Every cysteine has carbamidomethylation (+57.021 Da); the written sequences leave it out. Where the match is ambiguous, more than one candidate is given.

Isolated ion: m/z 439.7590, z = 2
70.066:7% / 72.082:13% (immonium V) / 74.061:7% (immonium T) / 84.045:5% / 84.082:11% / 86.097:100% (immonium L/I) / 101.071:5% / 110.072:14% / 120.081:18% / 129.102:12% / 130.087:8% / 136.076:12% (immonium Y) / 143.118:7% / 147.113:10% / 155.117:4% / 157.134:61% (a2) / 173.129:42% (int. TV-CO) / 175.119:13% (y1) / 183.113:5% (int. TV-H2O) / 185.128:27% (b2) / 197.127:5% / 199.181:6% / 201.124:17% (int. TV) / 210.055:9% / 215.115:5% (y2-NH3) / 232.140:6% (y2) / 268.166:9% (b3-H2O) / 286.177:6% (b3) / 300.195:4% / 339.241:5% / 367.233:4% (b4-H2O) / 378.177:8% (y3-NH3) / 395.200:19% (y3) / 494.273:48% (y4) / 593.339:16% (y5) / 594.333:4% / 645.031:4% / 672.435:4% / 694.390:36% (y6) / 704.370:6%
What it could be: {"ALTVVYGR": 0.99}
Theoretical neutral mass: 877.5022 Da | Mass error: +1.5 ppm | Intensity explained: 75% | Protein: Probable NADH dehydrogenase [ubiquinone] 1 alpha subcomplex subunit 5 (ndua-5, Q18359) | Protein positions: 57-64 | Precursor neutral mass: 877.503 Da | Order not shown by the fragments: A1-L2

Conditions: The study covers Caenorhabditis elegans and Homo sapiens. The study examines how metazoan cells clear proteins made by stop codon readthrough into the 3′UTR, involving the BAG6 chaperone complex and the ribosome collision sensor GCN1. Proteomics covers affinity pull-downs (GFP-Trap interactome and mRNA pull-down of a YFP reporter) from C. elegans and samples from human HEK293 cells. Protease for the digest: trypsin. Mass spectrometer: Q Exactive HF. Fragmentation method: HCD.